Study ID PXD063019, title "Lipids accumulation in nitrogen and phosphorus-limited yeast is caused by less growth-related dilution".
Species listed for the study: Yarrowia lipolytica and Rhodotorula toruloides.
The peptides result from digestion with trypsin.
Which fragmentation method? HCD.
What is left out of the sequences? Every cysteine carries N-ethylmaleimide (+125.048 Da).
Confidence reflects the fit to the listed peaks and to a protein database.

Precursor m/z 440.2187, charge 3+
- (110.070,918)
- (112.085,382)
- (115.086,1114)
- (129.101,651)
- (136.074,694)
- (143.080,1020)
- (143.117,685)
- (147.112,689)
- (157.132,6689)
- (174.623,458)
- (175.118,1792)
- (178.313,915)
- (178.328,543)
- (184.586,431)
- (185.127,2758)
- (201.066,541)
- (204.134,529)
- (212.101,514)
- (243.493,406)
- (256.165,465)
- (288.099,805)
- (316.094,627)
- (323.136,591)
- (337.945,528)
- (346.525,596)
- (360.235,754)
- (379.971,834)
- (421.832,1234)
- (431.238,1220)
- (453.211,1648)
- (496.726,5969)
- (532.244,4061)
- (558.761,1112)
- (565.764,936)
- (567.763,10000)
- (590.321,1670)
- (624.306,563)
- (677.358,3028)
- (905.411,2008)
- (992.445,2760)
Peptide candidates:
* ALAASCSTEGRK (confidence 99%)
Calculated mass: 1317.6347 Da
Mass error: -0.3 ppm
Backbone bonds with an ion: 9 of 11
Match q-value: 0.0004
Measured neutral mass: 1317.634 Da
Explained peaks: 147.112 y1, 360.235 y3, 590.321 y5, 677.358 y6, 905.411 y7, 453.211 y7++, 992.445 y8, 496.726 y8++, 532.244 y9++, 567.763 y10++, 624.306 y11++, 185.127 b2, 256.165 b3, 129.101 y1-H2O, 558.761 y10-H2O++, 157.132 a2, 115.086 int AA-CO, 143.080 int AA, 288.099 int SC-CO, 316.094 int SC, 112.085 immonium R-NH3